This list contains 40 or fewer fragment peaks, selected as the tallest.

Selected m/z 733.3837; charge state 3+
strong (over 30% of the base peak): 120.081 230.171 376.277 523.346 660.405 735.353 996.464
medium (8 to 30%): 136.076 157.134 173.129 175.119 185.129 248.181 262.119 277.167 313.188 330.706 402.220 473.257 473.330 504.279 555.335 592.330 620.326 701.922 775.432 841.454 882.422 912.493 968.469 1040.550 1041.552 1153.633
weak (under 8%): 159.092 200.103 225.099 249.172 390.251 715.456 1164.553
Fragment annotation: 120.081 -> Imm-F; 230.171 -> intact tag; 262.119 -> internal FN; 330.706 -> y3 2+; 376.277 -> y1; 402.220 -> b2; 473.257 -> b3; 523.346 -> y2; 592.330 -> a4; 620.326 -> b4; 660.405 -> y3; 735.353 -> b5; 775.432 -> y4; 882.422 -> b6; 968.469 -> a7; 996.464 -> b7; 1164.553 -> b9-H2O
Top candidate: [+229.1629]-GDAFDFNVSLQDHFK[+229.1629]
ID confidence: 99%
Elemental formula: C95[13C]8H150N22[15N]2O29; Theoretical neutral mass: 2197.1210 Da; Mass error: +3.8 ppm; Intensity explained: 66%; Cleavages seen: 10 of 14; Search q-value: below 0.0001; Protein: Adaptin ear-binding coat-associated protein 1 (Necap1, Q9CR95); Position in protein: 114-128; Species: Mus musculus; Measured neutral mass: 2197.129 Da; Order not fixed by the main ion series: G1-D2, V8-Q11

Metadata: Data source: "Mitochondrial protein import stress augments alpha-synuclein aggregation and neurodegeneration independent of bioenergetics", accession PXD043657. The sample analysed here came from Mus musculus. The protein sample was treated with trypsin for digestion. Source instrument: Orbitrap Fusion Lumos.